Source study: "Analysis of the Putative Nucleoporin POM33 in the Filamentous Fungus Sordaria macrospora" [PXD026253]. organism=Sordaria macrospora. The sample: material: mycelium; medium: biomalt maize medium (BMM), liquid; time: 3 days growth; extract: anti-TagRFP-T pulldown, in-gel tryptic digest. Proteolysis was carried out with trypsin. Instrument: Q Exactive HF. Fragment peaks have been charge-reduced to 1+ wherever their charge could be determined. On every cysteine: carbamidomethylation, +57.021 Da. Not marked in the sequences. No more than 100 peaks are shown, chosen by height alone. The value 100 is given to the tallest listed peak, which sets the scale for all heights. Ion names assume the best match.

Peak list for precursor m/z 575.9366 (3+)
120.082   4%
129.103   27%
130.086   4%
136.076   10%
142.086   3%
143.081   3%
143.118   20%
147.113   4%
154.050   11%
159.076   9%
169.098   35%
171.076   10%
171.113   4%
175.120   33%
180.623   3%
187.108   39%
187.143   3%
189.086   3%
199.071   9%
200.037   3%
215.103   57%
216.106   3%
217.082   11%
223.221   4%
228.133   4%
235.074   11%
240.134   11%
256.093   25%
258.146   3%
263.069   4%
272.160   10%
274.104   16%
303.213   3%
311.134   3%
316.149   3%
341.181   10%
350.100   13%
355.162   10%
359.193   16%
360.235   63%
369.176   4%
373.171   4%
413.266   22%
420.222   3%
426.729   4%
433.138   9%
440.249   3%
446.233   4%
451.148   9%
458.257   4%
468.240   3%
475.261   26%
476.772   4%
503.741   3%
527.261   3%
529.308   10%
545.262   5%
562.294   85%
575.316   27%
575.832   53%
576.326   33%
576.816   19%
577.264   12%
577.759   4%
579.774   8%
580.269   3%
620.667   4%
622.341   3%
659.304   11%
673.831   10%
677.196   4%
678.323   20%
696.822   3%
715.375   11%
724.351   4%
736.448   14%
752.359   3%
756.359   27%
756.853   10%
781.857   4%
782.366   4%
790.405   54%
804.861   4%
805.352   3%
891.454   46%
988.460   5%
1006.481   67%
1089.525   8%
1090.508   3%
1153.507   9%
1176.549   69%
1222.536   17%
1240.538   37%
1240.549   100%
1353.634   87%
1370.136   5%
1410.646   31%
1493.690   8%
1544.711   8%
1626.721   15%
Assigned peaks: 175.12 y1; 303.21 y2; 360.24 y3; 180.62 y3^2; 475.26 y4; 562.29 y5; 790.41 y7; 891.45 y8; 446.23 y8^2; 1006.48 y9; 503.74 y9^2; 1153.51 y10; 1240.55 y11; 1353.63 y12; 1410.65 y13; 756.36 y14^2; 1626.72 y15; 215.10 b2; 316.15 b3; 373.17 b4; 545.26 y5-NH3; 659.30 y6-H2O; 988.46 y9-H2O; 1176.55 y11-CH4SO; 1222.54 y11-H2O; 696.82 y13-H2O^2; 1493.69 y14-H2O; 724.35 y14-CH4SO^2; 804.86 y15-H2O^2; 805.35 y15-NH3^2; 355.16 b4-H2O; 468.24 b5-H2O; 187.11 a2; 143.12 internal GI-CO; 159.08 internal TG; 171.11 internal GI; 189.09 internal DT-CO; 199.07 internal DT-H2O; 217.08 internal DT; 235.07 internal SM[+15.9949]; 240.13 internal GIS-H2O; 256.09 internal DTG-H2O; 258.15 internal GIS; 263.07 internal M[+15.9949]D; 272.16 internal TGI; 274.10 internal DTG; 350.10 internal SM[+15.9949]D; 359.19 internal TGIS; 451.15 internal SM[+15.9949]DT; 216.11 b2 iso1; 756.85 y14^2 iso1
Match: VDTGISM[+15.9949]DTLDSN[+0.9840]GKR [99%]
Formula: C68H116N20O30S
Monoisotopic mass: 1724.7887 Da
Intensity explained: 69%
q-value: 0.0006
Source protein: GB1/RHD3-type G domain-containing protein (SEY1, A0A8S8ZF01)
Organism: Sordaria macrospora
Precursor neutral mass: 1724.788 Da
Order not fixed by the main ion series: L10-D11